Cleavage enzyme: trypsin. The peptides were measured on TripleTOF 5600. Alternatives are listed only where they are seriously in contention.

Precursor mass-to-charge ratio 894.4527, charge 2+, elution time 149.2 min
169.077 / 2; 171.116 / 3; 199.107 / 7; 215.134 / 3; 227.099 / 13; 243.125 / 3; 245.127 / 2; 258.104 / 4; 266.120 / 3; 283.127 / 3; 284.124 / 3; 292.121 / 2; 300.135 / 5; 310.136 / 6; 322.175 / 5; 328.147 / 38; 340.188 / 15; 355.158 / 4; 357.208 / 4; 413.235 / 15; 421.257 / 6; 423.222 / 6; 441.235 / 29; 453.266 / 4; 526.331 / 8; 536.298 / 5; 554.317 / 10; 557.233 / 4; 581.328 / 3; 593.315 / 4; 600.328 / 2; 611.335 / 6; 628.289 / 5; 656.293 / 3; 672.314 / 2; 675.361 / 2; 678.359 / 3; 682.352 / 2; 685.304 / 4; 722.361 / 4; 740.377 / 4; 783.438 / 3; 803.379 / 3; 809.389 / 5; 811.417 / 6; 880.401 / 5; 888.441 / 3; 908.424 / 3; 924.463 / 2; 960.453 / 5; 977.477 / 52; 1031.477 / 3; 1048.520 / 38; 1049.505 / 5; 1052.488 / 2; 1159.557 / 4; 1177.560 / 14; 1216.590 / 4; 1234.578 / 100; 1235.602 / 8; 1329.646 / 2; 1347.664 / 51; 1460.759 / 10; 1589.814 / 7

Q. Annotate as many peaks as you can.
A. 421.257 = y(3), 678.359 = y(5), 809.389 = y(6), 977.477 = y(8), 1048.520 = y(9), 1177.560 = y(10), 1234.578 = y(11), 1347.664 = y(12), 1460.759 = y(13), 1589.814 = y(14), 199.107 = b(2), 328.147 = b(3), 441.235 = b(4), 554.317 = b(5), 611.335 = b(6), 740.377 = b(7), 811.417 = b(8), 960.453 = y(8)-NH3, 1159.557 = y(10)-H2O, 1216.590 = y(11)-H2O, 1329.646 = y(12)-H2O, 310.136 = b(3)-H2O, 423.222 = b(4)-H2O, 536.298 = b(5)-H2O, 722.361 = b(7)-H2O, 171.116 = a(2), 413.235 = a(4), 300.135 = int(PAM), 322.175 = int(PEI-H2O), 340.188 = int(PEI), 355.158 = int(GEAP), 453.266 = int(PEII), 557.233 = int(PAMQE)

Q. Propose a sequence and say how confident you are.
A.
1. TPEIIGEAPAMQEVFR (confidence 99%)

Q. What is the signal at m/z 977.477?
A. m/z 977.477, ion y(8), the last 8 residues (PAMQEVFR), charge 1+.